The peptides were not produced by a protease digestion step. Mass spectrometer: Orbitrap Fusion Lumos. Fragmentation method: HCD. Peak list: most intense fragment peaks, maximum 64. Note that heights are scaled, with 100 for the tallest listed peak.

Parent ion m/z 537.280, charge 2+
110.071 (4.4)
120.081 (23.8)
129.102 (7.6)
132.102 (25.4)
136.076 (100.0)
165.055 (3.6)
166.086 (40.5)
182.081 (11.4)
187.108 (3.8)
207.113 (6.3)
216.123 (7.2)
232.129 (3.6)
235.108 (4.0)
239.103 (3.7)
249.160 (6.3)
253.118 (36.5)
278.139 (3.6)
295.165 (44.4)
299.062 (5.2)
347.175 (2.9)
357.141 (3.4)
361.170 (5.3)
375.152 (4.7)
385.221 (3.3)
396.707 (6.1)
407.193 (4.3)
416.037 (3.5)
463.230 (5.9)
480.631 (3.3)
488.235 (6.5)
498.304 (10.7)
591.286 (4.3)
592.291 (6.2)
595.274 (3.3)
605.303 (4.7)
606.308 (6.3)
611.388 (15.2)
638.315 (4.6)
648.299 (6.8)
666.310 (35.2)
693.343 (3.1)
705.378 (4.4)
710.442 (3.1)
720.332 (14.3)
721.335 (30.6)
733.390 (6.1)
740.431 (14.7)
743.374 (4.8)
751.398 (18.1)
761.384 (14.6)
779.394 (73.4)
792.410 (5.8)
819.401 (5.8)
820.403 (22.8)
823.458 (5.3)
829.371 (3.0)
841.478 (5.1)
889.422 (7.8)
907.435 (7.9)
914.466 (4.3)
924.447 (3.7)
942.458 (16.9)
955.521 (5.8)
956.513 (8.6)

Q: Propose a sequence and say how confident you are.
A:
#1 KYDSTAIYL (prob. 99%)

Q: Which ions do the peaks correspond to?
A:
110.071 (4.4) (unknown)
120.081 (23.8) (unknown)
129.102 (7.6) (unknown)
132.102 (25.4) (y1)
136.076 (100.0) (imm Y)
165.055 (3.6) (unknown)
166.086 (40.5) (unknown)
182.081 (11.4) (unknown)
187.108 (3.8) (unknown)
207.113 (6.3) (unknown)
216.123 (7.2) (unknown)
232.129 (3.6) (unknown)
235.108 (4.0) (unknown)
239.103 (3.7) (b4-NH3²⁺)
249.160 (6.3) (unknown)
253.118 (36.5) (unknown)
278.139 (3.6) (unknown)
295.165 (44.4) (y2)
299.062 (5.2) (unknown)
347.175 (2.9) (unknown)
357.141 (3.4) (unknown)
361.170 (5.3) (unknown)
375.152 (4.7) (int. DSTA)
385.221 (3.3) (unknown)
396.707 (6.1) (unknown)
407.193 (4.3) (b3)
416.037 (3.5) (unknown)
463.230 (5.9) (unknown)
480.631 (3.3) (unknown)
488.235 (6.5) (unknown)
498.304 (10.7) (unknown)
591.286 (4.3) (unknown)
592.291 (6.2) (unknown)
595.274 (3.3) (b5)
605.303 (4.7) (unknown)
606.308 (6.3) (unknown)
611.388 (15.2) (unknown)
638.315 (4.6) (a6)
648.299 (6.8) (b6-H2O)
666.310 (35.2) (b6)
693.343 (3.1) (unknown)
705.378 (4.4) (unknown)
710.442 (3.1) (unknown)
720.332 (14.3) (unknown)
721.335 (30.6) (unknown)
733.390 (6.1) (unknown)
740.431 (14.7) (unknown)
743.374 (4.8) (unknown)
751.398 (18.1) (a7)
761.384 (14.6) (b7-H2O)
779.394 (73.4) (b7)
792.410 (5.8) (unknown)
819.401 (5.8) (unknown)
820.403 (22.8) (unknown)
823.458 (5.3) (unknown)
829.371 (3.0) (unknown)
841.478 (5.1) (unknown)
889.422 (7.8) (unknown)
907.435 (7.9) (unknown)
914.466 (4.3) (a8)
924.447 (3.7) (b8-H2O)
942.458 (16.9) (b8)
955.521 (5.8) (unknown)
956.513 (8.6) (unknown)

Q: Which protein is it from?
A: NFX1-type zinc finger-containing protein 1 (ZNFX1, Q9P2E3), residues 361 to 369.